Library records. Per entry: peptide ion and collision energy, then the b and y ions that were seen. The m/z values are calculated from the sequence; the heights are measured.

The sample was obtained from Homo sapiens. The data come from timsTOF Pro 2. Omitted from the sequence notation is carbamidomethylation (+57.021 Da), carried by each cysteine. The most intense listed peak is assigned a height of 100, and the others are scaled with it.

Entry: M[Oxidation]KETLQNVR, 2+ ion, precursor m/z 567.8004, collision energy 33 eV
m=276.1376 h=46 [b2]
m=388.2303 h=30 [y3]
m=405.1802 h=100 [b3]
m=516.2889 h=47 [y4]
m=629.3729 h=29 [y5]
m=730.4206 h=20 [y6]
m=859.4632 h=50 [y7]
m=987.5582 h=60 [y8]

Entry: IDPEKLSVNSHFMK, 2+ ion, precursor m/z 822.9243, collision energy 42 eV
m=425.2217 h=75 [y3]
m=583.3086 h=19 [b5]
m=649.3126 h=100 [y5]
m=696.3926 h=93 [b6]
m=763.3556 h=46 [y6]
m=783.4247 h=37 [b7]
m=862.4240 h=82 [y7]
m=882.4931 h=52 [b8]
m=949.4560 h=52 [y8]
m=1062.5400 h=60 [y9]
m=1190.6350 h=45 [y10]
m=1220.6270 h=57 [b11]

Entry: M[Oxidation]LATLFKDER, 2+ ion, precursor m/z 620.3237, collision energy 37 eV
m=304.1616 h=34 [y2]
m=332.1638 h=82 [b3]
m=419.1885 h=45 [y3]
m=433.2115 h=81 [b4]
m=547.2834 h=56 [y4]
m=693.3640 h=46 [b6]
m=694.3519 h=48 [y5]
m=807.4359 h=100 [y6]
m=908.4836 h=85 [y7]
m=936.4859 h=23 [b8]
m=979.5208 h=76 [y8]

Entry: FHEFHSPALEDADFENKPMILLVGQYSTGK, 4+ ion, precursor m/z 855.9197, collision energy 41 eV
m=285.1346 h=36 [b2]
m=392.2140 h=29 [y4]
m=393.1719 h=37 [b6 2+]
m=414.1772 h=35 [b3]
m=441.6983 h=34 [b7 2+]
m=476.7585 h=30 [y9 2+]
m=477.2169 h=46 [b8 2+]
m=533.3006 h=36 [y10 2+]
m=533.7589 h=97 [b9 2+]
m=555.2773 h=35 [y5]
m=561.2456 h=29 [b4]
m=598.2802 h=41 [b10 2+]
m=655.7936 h=30 [b11 2+]
m=683.3359 h=26 [y6]
m=691.3122 h=27 [b12 2+]
m=698.3045 h=45 [b5]
m=703.8892 h=26 [y13 2+]
m=740.3574 h=100 [y7]
m=748.8257 h=29 [b13 2+]
m=767.9367 h=22 [y14 2+]
m=785.3365 h=35 [b6]
m=822.3599 h=46 [b14 2+]
m=824.9582 h=26 [y15 2+]
m=839.4258 h=56 [y8]
m=882.3893 h=9 [b7]
m=886.8812 h=29 [b15 2+]
m=889.4795 h=27 [y16 2+]
m=943.9026 h=47 [b16 2+]
m=952.5098 h=31 [y9]
m=953.4265 h=24 [b8]
m=963.0137 h=22 [y17 2+]
m=1007.9501 h=36 [b17 2+]
m=1020.5272 h=34 [y18 2+]
m=1056.0458 h=42 [y19 2+]
m=1065.5939 h=22 [y10]
m=1066.5105 h=8 [b9]
m=1113.5592 h=24 [y20 2+]
m=1121.9967 h=27 [b19 2+]
m=1178.0804 h=16 [y21 2+]
m=1178.5388 h=36 [b20 2+]
m=1195.5531 h=17 [b10]
m=1234.6226 h=30 [y22 2+]
m=1235.0808 h=63 [b21 2+]
m=1291.6228 h=26 [b22 2+]
m=1309.7184 h=20 [y12]
m=1310.5801 h=28 [b11]
m=1369.6678 h=26 [b24 2+]
m=1406.7712 h=25 [y13]
m=1496.6440 h=18 [b13]

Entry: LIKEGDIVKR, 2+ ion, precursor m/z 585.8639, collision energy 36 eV
m=303.2139 h=47 [y2]
m=402.2823 h=81 [y3]
m=484.3130 h=58 [b4]
m=515.3664 h=36 [y4]
m=630.3933 h=37 [y5]
m=656.3614 h=34 [b6]
m=687.4148 h=100 [y6]
m=769.4454 h=5 [b7]
m=816.4574 h=25 [y7]
m=868.5139 h=39 [b8]
m=944.5524 h=52 [y8]
m=996.6088 h=48 [b9]
m=1057.6365 h=26 [y9]

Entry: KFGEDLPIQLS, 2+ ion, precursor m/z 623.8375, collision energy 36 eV
m=557.3293 h=41 [y5]
m=690.3457 h=100 [b6]
m=787.3985 h=66 [b7]
m=900.4825 h=22 [b8]
m=1028.5411 h=75 [b9]

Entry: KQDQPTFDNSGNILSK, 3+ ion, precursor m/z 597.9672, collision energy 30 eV
m=234.1448 h=74 [y2]
m=347.2289 h=85 [y3]
m=372.1878 h=96 [b3]
m=500.2463 h=79 [b4]
m=597.2991 h=74 [b5]
m=631.3774 h=65 [y6]
m=646.8277 h=18 [y12 2+]
m=698.3468 h=100 [b6]
m=718.4094 h=20 [y7]
m=832.4523 h=50 [y8]
m=947.4792 h=32 [y9]
m=960.4421 h=46 [b8]

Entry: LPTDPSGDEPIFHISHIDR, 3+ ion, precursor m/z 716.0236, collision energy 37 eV
m=312.1918 h=27 [b3]
m=403.2299 h=39 [y3]
m=427.2187 h=45 [b4]
m=439.2356 h=67 [y7 2+]
m=512.7698 h=69 [y8 2+]
m=524.2715 h=40 [b5]
m=617.8382 h=42 [y10 2+]
m=627.3209 h=34 [y5]
m=668.3250 h=44 [b7]
m=682.3595 h=50 [y11 2+]
m=703.8329 h=35 [b13 2+]
m=739.8730 h=62 [y12 2+]
m=740.4050 h=34 [y6]
m=860.4261 h=56 [y15 2+]
m=877.4639 h=43 [y7]
m=912.3945 h=32 [b9]
m=917.9396 h=100 [y16 2+]
m=968.4634 h=34 [y17 2+]
m=1009.4473 h=30 [b10]
m=1016.9898 h=57 [y18 2+]
m=1024.5323 h=14 [y8]
m=1122.5314 h=22 [b11]

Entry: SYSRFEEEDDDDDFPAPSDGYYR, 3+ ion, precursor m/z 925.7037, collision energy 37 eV
m=429.1931 h=100 [y7 2+]
m=464.7116 h=43 [y8 2+]
m=513.2380 h=67 [y9 2+]
m=558.2671 h=13 [y4]
m=586.7722 h=67 [y10 2+]
m=687.2600 h=46 [b11 2+]
m=744.7735 h=53 [b12 2+]
m=760.3260 h=25 [y6]
m=802.2870 h=41 [b13 2+]
m=857.3788 h=39 [y7]
m=875.8212 h=53 [b14 2+]
m=899.3893 h=28 [b7]
m=928.4159 h=9 [y8]
m=959.8661 h=61 [b16 2+]
m=1008.3925 h=32 [b17 2+]
m=1025.4686 h=43 [y9]
m=1028.4320 h=47 [b8]
m=1143.4589 h=13 [b9]
m=1172.5371 h=44 [y10]
m=1258.4858 h=29 [b10]
m=1603.5667 h=17 [b13]

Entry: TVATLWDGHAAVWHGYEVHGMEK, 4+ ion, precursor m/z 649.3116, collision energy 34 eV
m=272.1605 h=71 [b3]
m=464.2173 h=50 [y4]
m=601.2762 h=39 [y5]
m=700.3447 h=78 [y6]
m=807.3801 h=74 [y14 2+]
m=844.4199 h=39 [b8]
m=904.4203 h=46 [y16 2+]
m=961.9338 h=72 [y17 2+]
m=992.4506 h=70 [y8]
m=1049.4720 h=41 [y9]
m=1054.9734 h=100 [y18 2+]
m=1111.5155 h=17 [y19 2+]
m=1186.5310 h=87 [y10]

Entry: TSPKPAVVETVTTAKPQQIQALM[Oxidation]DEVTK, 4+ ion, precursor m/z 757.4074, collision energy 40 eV
m=347.2289 h=47 [y3]
m=390.7343 h=59 [b8 2+]
m=426.2126 h=40 [y7 2+]
m=455.2556 h=11 [b9 2+]
m=505.7795 h=61 [b10 2+]
m=511.2875 h=40 [b5]
m=525.7604 h=42 [y9 2+]
m=555.3137 h=40 [b11 2+]
m=582.3246 h=54 [b6]
m=591.2985 h=39 [y5]
m=605.8375 h=60 [b12 2+]
m=656.3614 h=39 [b13 2+]
m=681.3930 h=56 [b7]
m=710.3610 h=48 [y12 2+]
m=738.3339 h=40 [y6]
m=758.8875 h=56 [y13 2+]
m=780.4614 h=40 [b8]
m=804.4538 h=100 [b16 2+]
m=822.9349 h=57 [y14 2+]
m=851.4179 h=32 [y7]
m=858.4535 h=38 [y15 2+]
m=868.4831 h=30 [b17 2+]
m=908.9773 h=36 [y16 2+]
m=909.5040 h=35 [b9]
m=922.4550 h=34 [y8]
m=932.5124 h=30 [b18 2+]
m=959.5012 h=44 [y17 2+]
m=989.0544 h=6 [b19 2+]
m=1009.0353 h=40 [y18 2+]
m=1010.5517 h=14 [b10]
m=1050.5135 h=33 [y9]
m=1059.5592 h=72 [y19 2+]
m=1088.6023 h=41 [b21 2+]
m=1109.6201 h=32 [b11]
m=1124.0804 h=39 [y20 2+]
m=1163.5977 h=36 [y10]
m=1210.6677 h=47 [b12]
m=1307.1938 h=34 [y24 2+]
m=1419.7677 h=20 [y26 2+]
m=1516.7676 h=13 [y13]

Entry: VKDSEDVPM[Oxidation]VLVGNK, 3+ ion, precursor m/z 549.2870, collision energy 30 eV
m=228.1707 h=62 [b2]
m=318.1772 h=65 [y3]
m=343.1976 h=74 [b3]
m=417.2456 h=57 [y4]
m=437.2468 h=60 [y8 2+]
m=530.3297 h=55 [y5]
m=558.7657 h=8 [b10 2+]
m=559.2722 h=43 [b5]
m=629.3981 h=58 [y6]
m=674.2991 h=100 [b6]
m=773.3676 h=89 [b7]
m=776.4335 h=8 [y7]
m=873.4863 h=65 [y8]
m=1017.4557 h=60 [b9]
m=1116.5242 h=45 [b10]

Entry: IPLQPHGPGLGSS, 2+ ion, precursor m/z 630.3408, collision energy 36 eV
m=211.1441 h=32 [b2]
m=452.2867 h=44 [b4]
m=517.2617 h=100 [y6]
m=574.2831 h=56 [y7]
m=686.3984 h=96 [b6]
m=711.3420 h=38 [y8]
m=743.4199 h=24 [b7]
m=808.3948 h=38 [y9]
m=897.4941 h=31 [b9]
m=936.4534 h=45 [y10]
m=1010.5782 h=41 [b10]
m=1049.5375 h=40 [y11]
m=1067.5996 h=37 [b11]
m=1146.5902 h=76 [y12]
m=1154.6317 h=68 [b12]